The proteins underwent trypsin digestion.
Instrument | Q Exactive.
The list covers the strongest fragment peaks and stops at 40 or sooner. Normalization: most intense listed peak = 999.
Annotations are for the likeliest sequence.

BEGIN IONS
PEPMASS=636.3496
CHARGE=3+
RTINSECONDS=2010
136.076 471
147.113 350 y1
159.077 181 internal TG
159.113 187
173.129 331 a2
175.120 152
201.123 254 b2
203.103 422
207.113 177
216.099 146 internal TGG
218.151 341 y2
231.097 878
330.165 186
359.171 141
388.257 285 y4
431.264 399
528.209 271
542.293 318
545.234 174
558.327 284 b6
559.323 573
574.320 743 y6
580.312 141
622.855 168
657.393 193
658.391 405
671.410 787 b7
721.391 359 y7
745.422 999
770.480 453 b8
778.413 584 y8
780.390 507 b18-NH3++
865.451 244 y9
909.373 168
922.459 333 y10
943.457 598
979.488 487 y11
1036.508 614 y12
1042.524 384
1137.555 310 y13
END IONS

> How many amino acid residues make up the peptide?
The peptide has 21 residues.

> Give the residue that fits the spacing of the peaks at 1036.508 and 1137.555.
Between the peaks lies a gap of 101.047, matching threonine (T), for which the residue mass is 101.048.

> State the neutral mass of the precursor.
Using (m/z − 1.00728) × 3, the mass is 1906.027 Da.

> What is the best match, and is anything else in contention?
#1 LSGKTAIVTGGGSGFGEGIAK	0.99

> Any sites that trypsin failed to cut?
missed=1; after K4.